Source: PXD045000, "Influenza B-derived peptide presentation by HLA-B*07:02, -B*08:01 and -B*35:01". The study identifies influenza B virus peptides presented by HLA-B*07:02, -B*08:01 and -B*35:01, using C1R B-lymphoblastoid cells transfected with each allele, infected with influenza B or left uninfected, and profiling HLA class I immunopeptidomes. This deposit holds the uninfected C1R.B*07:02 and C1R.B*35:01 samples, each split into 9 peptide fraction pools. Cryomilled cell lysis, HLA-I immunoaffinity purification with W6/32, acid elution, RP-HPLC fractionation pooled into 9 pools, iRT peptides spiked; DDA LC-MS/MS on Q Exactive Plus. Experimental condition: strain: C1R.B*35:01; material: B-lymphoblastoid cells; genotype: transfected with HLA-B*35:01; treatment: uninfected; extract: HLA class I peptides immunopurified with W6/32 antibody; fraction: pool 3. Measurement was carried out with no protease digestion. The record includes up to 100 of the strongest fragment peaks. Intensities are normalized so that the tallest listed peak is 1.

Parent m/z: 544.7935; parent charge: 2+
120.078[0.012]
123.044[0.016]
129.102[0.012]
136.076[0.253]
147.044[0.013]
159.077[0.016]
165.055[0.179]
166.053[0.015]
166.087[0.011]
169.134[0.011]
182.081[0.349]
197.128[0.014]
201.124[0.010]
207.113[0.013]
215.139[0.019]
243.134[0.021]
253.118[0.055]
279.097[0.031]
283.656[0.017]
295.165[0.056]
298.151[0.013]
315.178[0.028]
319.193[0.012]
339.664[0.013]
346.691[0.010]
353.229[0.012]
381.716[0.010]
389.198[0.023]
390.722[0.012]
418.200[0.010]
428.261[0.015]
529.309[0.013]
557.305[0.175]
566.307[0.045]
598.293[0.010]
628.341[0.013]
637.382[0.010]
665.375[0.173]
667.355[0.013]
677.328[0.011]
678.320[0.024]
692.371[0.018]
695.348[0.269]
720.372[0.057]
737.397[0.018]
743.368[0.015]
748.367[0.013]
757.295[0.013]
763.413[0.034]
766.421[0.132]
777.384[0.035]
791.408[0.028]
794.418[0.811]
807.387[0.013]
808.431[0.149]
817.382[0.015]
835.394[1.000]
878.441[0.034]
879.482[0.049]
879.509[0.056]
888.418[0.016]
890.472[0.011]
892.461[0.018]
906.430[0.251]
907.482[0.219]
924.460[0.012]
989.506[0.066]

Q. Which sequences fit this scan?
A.
1. VPRSPQELY [confident]

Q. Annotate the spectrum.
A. 182.081 [y1], 295.165 [y2], 892.461 [y7], 989.506 [y8], 197.128 [b2], 353.229 [b3], 665.375 [b6], 794.418 [b7], 777.384 [b7-NH3], 389.198 [b7-NH3++], 890.472 [b8-NH3], 169.134 [a2], 637.382 [a6], 766.421 [a7], 215.139 [internal EL-CO], 243.134 [internal EL], 566.307 [internal PRSPQ], 695.348 [internal PRSPQE], 136.076 [immonium Y]
Likely interfering peptide: SARIEYDAY (2+), giving 159.077 [b2], 253.118 [y2], 315.178 [b3], 428.261 [b4], 557.305 [b5], 720.372 [b6], 835.394 [b7], 906.430 [b8]